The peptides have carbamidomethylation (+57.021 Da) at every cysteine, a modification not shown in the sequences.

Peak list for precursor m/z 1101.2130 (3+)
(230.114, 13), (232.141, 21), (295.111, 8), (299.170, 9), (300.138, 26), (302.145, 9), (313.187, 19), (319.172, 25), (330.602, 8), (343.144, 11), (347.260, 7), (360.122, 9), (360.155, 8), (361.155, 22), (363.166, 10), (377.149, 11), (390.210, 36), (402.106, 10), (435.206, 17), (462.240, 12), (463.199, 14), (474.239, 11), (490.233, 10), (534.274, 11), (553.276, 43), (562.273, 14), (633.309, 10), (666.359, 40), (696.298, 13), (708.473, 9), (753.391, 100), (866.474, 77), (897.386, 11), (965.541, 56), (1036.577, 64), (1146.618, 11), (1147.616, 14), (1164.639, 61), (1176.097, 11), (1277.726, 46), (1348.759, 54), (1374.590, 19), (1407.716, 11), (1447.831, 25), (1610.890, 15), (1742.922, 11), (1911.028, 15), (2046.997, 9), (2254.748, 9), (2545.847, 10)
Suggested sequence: MTQIMFETFNMPAM(ox)YVAIQAVLSLYASGR at M+2 0.60; or MTQIM(ox)FETFNMPAMYVAIQAVLSLYASGR at M+2 0.30
Too few site-determining ions to place the modification firmly.
Measured neutral mass: 3300.617 Da (M+2 peak)
Fragment matches under the best match: 230.114 -> int. TQ | 232.141 -> y(2) | 299.170 -> int. QAV | 300.138 -> int. MPA | 302.145 -> y(3)-NH3 | 313.187 -> int. AIQ | 319.172 -> y(3) | 343.144 -> b(3)-H2O | 361.155 -> b(3) | 363.166 -> int. TFN | 390.210 -> y(4) | 474.239 -> b(4) | 553.276 -> y(5) | 666.359 -> y(6) | 753.391 -> y(7) | 866.474 -> y(8) | 965.541 -> y(9) | 1036.577 -> y(10) | 1146.618 -> y(11)-H2O | 1147.616 -> y(11)-NH3 | 1164.639 -> y(11) | 1277.726 -> y(12) | 1348.759 -> y(13) | 1374.590 -> b(11) | 1447.831 -> y(14) | 1610.890 -> y(15)

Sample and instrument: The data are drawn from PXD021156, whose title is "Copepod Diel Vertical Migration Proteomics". Recorded for this sample: organism: Pleuromamma xiphias; material: whole body (single copepod); setting: open ocean, subtropical Atlantic, plankton tow. The proteins underwent trypsin digestion. Fragmentation: HCD; instrument: Q Exactive.